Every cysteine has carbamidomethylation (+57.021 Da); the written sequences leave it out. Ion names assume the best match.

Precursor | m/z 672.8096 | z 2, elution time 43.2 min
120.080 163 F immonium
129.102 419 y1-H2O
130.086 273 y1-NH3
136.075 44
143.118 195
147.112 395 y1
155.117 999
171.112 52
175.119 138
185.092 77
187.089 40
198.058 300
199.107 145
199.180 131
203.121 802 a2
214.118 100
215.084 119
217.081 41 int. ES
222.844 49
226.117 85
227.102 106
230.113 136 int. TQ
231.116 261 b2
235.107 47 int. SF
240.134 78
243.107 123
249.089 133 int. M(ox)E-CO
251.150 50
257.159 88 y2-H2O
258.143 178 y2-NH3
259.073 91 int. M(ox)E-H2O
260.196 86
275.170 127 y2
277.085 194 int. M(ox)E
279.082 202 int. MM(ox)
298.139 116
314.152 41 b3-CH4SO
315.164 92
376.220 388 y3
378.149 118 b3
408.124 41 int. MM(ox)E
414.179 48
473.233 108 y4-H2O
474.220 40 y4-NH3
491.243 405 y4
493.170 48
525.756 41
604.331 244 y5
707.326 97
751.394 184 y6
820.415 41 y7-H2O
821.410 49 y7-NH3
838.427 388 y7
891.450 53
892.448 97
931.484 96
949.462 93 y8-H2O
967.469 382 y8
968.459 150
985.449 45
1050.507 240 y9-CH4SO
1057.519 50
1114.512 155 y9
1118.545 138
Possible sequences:
1) VMM(ox)ESFIDTQK - secure
Elemental formula: C57H93N13O20S2; Theoretical neutral mass: 1343.6101 Da; Precursor error: -4.1 ppm; Intensity explained: 62%; Bond coverage: 9 of 10; Protein: DNA replication licensing factor MCM2 (Mcm2, P97310); Residues: 797-807; Residues whose order the peaks leave open: V1-M2

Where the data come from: The sample analysed here came from Mus musculus. Enzyme used for proteolysis: trypsin. The instrument was Q Exactive HF, and the fragmentation method was HCD.